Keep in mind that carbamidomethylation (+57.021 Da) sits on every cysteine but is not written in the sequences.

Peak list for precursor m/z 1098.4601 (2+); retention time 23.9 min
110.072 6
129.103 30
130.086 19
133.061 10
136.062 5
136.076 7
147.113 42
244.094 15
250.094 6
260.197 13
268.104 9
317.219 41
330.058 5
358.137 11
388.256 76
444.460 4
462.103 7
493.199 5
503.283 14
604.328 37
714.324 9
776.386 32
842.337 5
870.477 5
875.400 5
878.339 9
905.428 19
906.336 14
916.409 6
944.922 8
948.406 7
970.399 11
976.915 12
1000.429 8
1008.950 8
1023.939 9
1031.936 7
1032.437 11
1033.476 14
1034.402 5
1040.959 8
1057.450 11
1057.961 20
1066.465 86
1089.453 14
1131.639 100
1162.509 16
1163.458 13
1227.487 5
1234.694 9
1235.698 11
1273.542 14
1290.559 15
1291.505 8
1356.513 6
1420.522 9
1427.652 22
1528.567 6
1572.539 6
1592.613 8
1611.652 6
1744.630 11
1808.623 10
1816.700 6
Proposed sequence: no peptide assigned
Precursor neutral mass: 2194.906 Da

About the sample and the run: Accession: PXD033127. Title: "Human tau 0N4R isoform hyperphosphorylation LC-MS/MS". The sample under study is from Homo sapiens. Recorded for this sample: material: recombinant tau 0N4R protein; genotype: wild type tau; treatment: PKA then GSK-3beta phosphorylation. Proteins were subjected to digestion with trypsin. Note that the instrument was Q Exactive.